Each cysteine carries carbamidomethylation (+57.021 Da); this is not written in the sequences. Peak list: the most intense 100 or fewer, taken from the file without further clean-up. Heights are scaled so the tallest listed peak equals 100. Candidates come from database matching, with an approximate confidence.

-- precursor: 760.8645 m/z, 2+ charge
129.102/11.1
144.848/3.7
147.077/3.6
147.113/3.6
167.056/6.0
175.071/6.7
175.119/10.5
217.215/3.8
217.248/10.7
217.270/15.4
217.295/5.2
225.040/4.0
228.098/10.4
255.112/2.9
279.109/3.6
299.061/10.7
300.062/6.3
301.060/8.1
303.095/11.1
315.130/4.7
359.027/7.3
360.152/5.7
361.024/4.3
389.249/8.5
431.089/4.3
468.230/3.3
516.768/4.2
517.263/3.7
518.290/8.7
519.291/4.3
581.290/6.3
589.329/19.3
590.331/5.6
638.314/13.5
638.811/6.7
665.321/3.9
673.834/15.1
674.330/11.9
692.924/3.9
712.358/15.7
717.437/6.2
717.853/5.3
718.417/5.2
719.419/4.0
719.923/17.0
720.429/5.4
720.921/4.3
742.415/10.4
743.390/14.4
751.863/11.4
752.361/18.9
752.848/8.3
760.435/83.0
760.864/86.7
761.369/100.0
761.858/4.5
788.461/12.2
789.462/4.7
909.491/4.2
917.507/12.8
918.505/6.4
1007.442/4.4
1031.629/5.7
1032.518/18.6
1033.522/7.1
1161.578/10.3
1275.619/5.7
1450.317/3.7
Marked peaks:
| m/z | ion |
|---|---|
| 175.12 | y1 |
| 389.25 | y3 |
| 518.29 | y4 |
| 589.33 | y5 |
| 788.46 | y7 |
| 917.51 | y8 |
| 1032.52 | y9 |
| 516.77 | y9 2+ |
| 1161.58 | y10 |
| 581.29 | y10 2+ |
| 1275.62 | y11 |
| 638.31 | y11 2+ |
| 673.83 | y12 2+ |
| 175.07 | b2 |
| 360.15 | b4 |
| 665.32 | y12-NH3 2+ |
| 228.10 | b3-H2O |
| 147.08 | a2 |
| 751.86 | parent-H2O 2+ |
| 752.36 | parent-NH3 2+ |
| 760.86 | parent 2+ |
| 315.13 | int. ANE |
| 519.29 | y4 M+1 |
| 590.33 | y5 M+1 |
| 638.81 | y11 2+ M+1 |
| 674.33 | y12 2+ M+1 |
| 761.37 | parent 2+ M+1 |
| 789.46 | y7 M+1 |
| 918.51 | y8 M+1 |
| 1033.52 | y9 M+1 |
Potential peptides:
#1 SSANEDEAKAETIR, probability 0.99
Modifications: none
Bonds covered: 10 of 13
From protein: Synapsin-2 (SYN2, Q92777)
Neutral mass: 1519.714 Da
Stretches of unproven order: A8-K9, T12-I13

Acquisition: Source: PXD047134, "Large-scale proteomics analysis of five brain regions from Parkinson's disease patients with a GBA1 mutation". Sample origin: Homo sapiens. Recorded for this sample: material: brain tissue; clinical group: idiopathic Parkinson's disease. The proteins underwent trypsin digestion. Which instrument and fragmentation? Q Exactive HF and HCD.